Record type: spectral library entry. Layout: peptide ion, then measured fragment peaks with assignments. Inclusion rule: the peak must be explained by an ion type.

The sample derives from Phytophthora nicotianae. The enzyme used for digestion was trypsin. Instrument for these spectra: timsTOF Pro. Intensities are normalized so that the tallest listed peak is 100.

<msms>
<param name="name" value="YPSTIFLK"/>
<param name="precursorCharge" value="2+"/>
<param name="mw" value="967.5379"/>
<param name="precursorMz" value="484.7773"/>
<mz_values>407.265 621.397 691.340 708.435 709.369 805.486</mz_values>
<intensity_values>5 19 3 77 47 100</intensity_values>
<annotation>"y3" "y5" "b6-H2O" "y6" "b6" "y7"</annotation>
</msms>
Posterior probability: 0.99

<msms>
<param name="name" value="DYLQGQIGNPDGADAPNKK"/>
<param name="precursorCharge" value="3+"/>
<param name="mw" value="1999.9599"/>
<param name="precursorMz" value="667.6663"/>
<mz_values>486.306 520.239 557.340 563.788 796.389 796.889 800.427 818.407 989.475 994.514 1012.518 1183.555 1278.658 1296.637 1424.715 1481.742 1609.801 1705.832 1722.881 1885.972 2000.961</mz_values>
<intensity_values>3 6 3 3 2 7 7 5 2 4 13 25 2 13 11 100 46 9 33 4 23</intensity_values>
<annotation>"y4" "b4" "y5" "y11++" "y16-H2O++" "y16-NH3++" "y8" "b7" "b9" "y10-H2O" "y10" "y12" "y13-H2O" "y13" "y14" "y15" "y16" "y17-NH3" "y17" "y18" "p"</annotation>
</msms>
Posterior probability: 0.99

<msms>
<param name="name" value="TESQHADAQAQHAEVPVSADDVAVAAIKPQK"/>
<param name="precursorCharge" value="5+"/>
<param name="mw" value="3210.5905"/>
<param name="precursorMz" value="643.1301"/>
<mz_values>372.227 389.131 570.343 585.254 613.407 684.438 755.478 769.314 793.363 854.551 925.587 1254.721 1304.562 1325.750 1357.594 1375.607 1412.783 1476.653 1486.649 1504.648 1575.716 1603.730 1608.891 1799.842 1868.852</mz_values>
<intensity_values>7 5 4 5 12 14 31 3 3 19 26 10 5 8 3 7 30 5 5 66 11 100 19 13 5</intensity_values>
<annotation>"y3" "int(SADD)" "y11++" "int(PVSADD)" "y5" "y6" "y7" "b7" "b15-H2O++" "y8" "y9" "y12" "b12" "y13" "b13-H2O" "b13" "y14" "a14" "b14-H2O" "b14" "a15" "b15" "y16" "b17" "b18-H2O"</annotation>
</msms>
Posterior probability: 0.99